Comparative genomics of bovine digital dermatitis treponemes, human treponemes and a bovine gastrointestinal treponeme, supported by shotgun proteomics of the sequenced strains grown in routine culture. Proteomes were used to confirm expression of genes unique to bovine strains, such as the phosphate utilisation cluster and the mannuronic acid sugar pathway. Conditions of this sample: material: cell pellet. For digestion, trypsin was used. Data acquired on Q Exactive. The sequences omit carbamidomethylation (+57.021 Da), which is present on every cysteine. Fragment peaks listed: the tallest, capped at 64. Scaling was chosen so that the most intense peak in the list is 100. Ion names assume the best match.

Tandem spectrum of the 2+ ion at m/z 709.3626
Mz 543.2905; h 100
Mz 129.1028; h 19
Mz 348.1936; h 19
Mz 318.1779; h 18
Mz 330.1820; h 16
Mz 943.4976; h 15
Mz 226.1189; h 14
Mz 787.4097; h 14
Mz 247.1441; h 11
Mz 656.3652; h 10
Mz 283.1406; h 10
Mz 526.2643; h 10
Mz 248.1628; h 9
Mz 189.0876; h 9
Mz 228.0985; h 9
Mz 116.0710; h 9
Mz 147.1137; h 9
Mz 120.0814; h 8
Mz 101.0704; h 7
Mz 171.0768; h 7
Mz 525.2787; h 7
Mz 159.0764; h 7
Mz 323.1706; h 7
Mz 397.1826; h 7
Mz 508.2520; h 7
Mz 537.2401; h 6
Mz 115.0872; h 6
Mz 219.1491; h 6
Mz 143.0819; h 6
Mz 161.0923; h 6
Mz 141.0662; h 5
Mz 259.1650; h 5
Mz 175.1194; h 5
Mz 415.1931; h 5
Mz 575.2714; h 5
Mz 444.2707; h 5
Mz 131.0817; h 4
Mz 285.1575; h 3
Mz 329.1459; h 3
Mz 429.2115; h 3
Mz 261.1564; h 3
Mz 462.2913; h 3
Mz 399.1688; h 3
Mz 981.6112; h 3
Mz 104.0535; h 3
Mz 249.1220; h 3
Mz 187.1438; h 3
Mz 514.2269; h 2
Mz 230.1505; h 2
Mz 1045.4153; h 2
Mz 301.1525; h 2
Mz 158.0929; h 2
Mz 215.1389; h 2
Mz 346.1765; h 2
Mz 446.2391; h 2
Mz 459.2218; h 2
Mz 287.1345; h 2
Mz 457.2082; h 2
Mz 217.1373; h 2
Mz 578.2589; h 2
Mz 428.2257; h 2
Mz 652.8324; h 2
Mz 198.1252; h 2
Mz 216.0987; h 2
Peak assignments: y1 (147.11), y2 (261.16), y3 (318.18), y4 (446.24), y5 (543.29), y6 (656.37), y7 (787.41), y9 (943.50), b2 (189.09), y1-H2O (129.10), y3-NH3 (301.15), y4-H2O (428.23), y4-NH3 (429.21), y5-NH3 (526.26), b2-H2O (171.08), b3-H2O (228.10), b4-H2O (329.15), b5-H2O (457.21), b6-H2O (514.23), a2 (161.09), internal TG-CO (131.08), internal TG-H2O (141.07), internal TG (159.08), internal PQ-CO (198.13), internal PQ (226.12), internal PQG (283.14), internal QGV (285.16), internal GTQ (287.13), internal PQGN (397.18), immonium Q (101.07), immonium M (104.05)
Assignment: STGTQGVMIPQGNK
Chance of being right: 99%
Theoretical neutral mass: 1416.7031 Da | Precursor mass error: +5.3 ppm | Cleavages seen: 9 of 13 | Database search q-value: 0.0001 | From protein: endopeptidase La (HMPREF9195_02006, A0AA87NL21) | Position in protein: 731-744 | Neutral mass: 1416.711 Da